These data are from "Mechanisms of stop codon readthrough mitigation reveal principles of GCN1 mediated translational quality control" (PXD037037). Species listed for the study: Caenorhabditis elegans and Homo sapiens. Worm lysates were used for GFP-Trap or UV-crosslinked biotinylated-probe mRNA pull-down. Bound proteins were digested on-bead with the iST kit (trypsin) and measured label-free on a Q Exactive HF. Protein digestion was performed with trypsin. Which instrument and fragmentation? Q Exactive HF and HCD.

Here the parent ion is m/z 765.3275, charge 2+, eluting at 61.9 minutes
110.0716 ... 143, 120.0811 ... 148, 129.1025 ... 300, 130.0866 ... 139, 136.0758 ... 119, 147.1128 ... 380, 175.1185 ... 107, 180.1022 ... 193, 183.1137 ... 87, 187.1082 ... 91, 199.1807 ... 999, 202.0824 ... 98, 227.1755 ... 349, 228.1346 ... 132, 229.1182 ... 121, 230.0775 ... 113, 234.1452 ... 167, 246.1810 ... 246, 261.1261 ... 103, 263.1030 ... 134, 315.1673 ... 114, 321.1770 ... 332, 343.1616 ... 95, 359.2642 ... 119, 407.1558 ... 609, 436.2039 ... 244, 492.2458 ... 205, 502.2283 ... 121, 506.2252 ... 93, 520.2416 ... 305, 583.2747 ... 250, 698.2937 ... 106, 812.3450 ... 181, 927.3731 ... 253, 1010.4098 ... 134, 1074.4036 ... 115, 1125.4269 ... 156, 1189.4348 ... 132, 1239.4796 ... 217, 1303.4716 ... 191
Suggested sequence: LLNDM[Oxidation]DNDFDSSK
Est. probability: 0.99
Next best: none
Intensity explained: 66%
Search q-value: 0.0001
Protein: BET1 homolog (nbet-1, G5EEU1)
Position in protein: 53-65
Organism: Caenorhabditis elegans
Precursor neutral mass: 1528.640 Da
Order not fixed by the main ion series: none
Assigned peaks: a2 (199.1807) | y1 (147.1128) | b2 (227.1755) | y3 (321.1770) | y1-H2O (129.1025) | y8 (927.3731) | y5 (583.2747) | y4 (436.2039) | y11-CH4SO (1239.4796) | y11 (1303.4716) | y7 (812.3450) | y2 (234.1452) | y10-CH4SO (1125.4269) | immonium F (120.0811) | y1-NH3 (130.0866) | internal-DF (263.1030) | y9-CH4SO (1010.4098) | internal-LN (228.1346) | y10 (1189.4348) | y9 (1074.4036) | internal-ND (230.0775) | y6 (698.2937) | internal-ND-CO (202.0824) | internal-LND (343.1616)